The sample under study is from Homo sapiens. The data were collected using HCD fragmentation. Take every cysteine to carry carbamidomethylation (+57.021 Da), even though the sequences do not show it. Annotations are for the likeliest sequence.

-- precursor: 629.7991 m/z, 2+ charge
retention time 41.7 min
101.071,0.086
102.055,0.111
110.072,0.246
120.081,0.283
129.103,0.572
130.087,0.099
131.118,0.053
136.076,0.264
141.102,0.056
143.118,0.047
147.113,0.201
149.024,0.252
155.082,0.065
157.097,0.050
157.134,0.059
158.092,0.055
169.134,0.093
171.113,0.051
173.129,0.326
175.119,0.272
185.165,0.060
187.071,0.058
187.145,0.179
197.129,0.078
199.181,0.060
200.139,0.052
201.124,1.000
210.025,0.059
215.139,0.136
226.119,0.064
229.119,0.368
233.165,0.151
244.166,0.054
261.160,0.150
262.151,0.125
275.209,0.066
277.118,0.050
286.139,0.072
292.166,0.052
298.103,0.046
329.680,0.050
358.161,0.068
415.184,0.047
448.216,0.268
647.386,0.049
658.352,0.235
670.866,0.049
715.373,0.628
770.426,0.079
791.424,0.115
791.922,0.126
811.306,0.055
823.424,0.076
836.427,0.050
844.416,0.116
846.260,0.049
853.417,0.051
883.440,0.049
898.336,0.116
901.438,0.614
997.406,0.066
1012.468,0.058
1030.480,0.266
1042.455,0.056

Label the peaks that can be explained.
[(175.119, "y1"), (262.151, "y2"), (448.216, "y4"), (658.352, "y6"), (329.680, "y6^2"), (715.373, "y7"), (844.416, "y8"), (901.438, "y9"), (1030.480, "y10"), (229.119, "b2"), (358.161, "b3"), (415.184, "b4"), (158.092, "y1-NH3"), (1012.468, "y10-H2O"), (201.124, "a2"), (143.118, "int. LG-CO"), (155.082, "int. GP"), (171.113, "int. LG"), (187.071, "int. EG"), (102.055, "immonium E")]

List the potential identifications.
DLEGEGPLGESR
Assignment confidence: 0.99

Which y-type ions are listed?
y1, y2, y4, y6, y7, y8, y9 and y10.